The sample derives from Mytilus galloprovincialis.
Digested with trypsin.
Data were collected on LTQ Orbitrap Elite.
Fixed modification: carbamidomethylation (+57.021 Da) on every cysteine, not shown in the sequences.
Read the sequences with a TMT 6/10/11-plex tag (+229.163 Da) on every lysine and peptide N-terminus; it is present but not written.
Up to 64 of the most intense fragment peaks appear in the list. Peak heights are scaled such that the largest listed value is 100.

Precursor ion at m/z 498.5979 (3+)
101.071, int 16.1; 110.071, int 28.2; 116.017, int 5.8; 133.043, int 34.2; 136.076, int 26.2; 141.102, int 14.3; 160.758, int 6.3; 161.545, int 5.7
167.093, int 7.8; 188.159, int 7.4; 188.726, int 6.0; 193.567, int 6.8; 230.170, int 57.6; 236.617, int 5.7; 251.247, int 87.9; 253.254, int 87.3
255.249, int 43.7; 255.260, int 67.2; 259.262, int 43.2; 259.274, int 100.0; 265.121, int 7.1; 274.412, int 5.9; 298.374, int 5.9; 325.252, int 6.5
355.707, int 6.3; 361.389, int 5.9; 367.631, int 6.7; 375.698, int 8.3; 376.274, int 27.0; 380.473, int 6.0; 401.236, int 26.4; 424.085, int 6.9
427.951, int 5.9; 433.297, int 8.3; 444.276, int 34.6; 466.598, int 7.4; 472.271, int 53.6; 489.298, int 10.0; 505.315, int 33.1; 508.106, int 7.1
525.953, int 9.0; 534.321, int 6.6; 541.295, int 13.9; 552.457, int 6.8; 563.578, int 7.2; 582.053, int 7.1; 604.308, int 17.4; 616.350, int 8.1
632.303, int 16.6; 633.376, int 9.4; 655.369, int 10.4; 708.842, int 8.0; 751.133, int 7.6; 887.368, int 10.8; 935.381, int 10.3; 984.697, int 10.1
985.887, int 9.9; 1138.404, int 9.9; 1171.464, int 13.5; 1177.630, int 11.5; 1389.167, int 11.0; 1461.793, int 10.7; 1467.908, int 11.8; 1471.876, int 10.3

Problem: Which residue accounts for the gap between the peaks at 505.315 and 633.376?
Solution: It works out to 128.061, which fits glutamine (Q) (residue mass 128.059).

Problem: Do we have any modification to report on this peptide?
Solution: None to report.

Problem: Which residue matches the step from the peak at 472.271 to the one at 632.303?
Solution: With a residue mass of 160.031, cysteine (C) with carbamidomethylation matches the gap of 160.032.

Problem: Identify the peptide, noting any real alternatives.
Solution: GGGACQTQEK (confident, 99%)

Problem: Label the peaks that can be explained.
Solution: 101.071 is immonium Q | 133.043 is immonium C(cam) | 230.170 is intact tag | 376.274 is y1 | 401.236 is b3 | 444.276 is a4 | 472.271 is b4 | 505.315 is y2 | 604.308 is y9^2 | 616.350 is y3-17 | 632.303 is b5 | 633.376 is y3

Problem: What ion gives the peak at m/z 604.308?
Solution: The peak at m/z 604.308 comes from y9^2, that is, the last 9 residues (GGACQTQEK), charge 2+.